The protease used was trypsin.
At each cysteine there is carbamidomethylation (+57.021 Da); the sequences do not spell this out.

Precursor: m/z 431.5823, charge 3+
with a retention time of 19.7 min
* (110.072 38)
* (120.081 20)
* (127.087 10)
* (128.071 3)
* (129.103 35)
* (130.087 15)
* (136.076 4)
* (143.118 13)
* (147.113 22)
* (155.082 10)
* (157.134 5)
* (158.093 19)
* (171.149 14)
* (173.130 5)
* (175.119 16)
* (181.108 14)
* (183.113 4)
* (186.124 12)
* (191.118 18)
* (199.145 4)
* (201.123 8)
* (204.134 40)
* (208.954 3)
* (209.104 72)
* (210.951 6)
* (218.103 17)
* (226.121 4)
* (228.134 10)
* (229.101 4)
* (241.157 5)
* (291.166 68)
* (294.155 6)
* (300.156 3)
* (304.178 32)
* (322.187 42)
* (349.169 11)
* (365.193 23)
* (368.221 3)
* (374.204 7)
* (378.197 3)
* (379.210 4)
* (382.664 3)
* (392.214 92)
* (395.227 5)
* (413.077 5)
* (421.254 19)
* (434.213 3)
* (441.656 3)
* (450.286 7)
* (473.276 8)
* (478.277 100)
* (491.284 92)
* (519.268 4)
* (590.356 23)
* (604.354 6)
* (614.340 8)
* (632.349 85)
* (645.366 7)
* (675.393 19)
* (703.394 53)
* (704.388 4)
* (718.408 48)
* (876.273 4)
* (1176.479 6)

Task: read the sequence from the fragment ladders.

For the precursor at m/z 431.5823 in charge state 3+, the neutral mass is 1291.725 Da.

From the C-terminus, the y series, with water plus one proton (19.018) as its origin:
y1 147.113: +128.095 = K
y2 204.134: +57.021 = G
y3 291.166: +87.032 = S
y4 392.214: +101.048 = T
y5 491.284: +99.070 = V
y6 590.356: +99.072 = V
y? 718.408: +128.052 = maybe Q, or A + G; order not shown
Delta mass, final y ion to intact peptide (MH+): 574.32 = unidentified residues

Series: b; read from: N-terminus; start: a proton (1.007):
b2 209.104: +208.097 = maybe A + H; order not shown
b3 322.187: +113.083 = L/I
b4 421.254: +99.067 = V
b5 478.277: +57.023 = G
b7 632.349: +154.072 = maybe G + P; order not shown
b8 703.394: +71.045 = A

Across the two ladders, b 478.277 to the complement of y 718.408: 97.05 = P
Across the two ladders, b 632.349 to the complement of y 718.408: 57.02 = G

Result: [208.097 Da]LVGPGAVVTSGK, incomplete where a mass is shown. Read L as L or I.

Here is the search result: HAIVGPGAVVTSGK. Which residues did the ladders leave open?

The gap of 208.097 is HA, calculated 208.096.
Its calculated mass is 1291.725 Da, and the precursor gives 1291.725.

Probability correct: 99%
Assigned peaks:
110.072 Imm-H
127.087 GP-CO internal
129.103 y1-H2O
130.087 y1-NH3
147.113 y1
155.082 GP internal
171.149 VV-CO internal
173.130 VT-CO internal
181.108 a2
183.113 VT-H2O internal
186.124 y2-H2O
199.145 VV internal
201.123 VT internal
204.134 y2
209.104 b2
226.121 PGA internal
228.134 GAV internal
291.166 y3
304.178 b3-H2O
322.187 b3
374.204 y4-H2O
392.214 y4
421.254 b4
473.276 y5-H2O
478.277 b5
491.284 y5
590.356 y6
604.354 a7
614.340 b7-H2O
632.349 b7
675.393 a8
703.394 b8
718.408 y8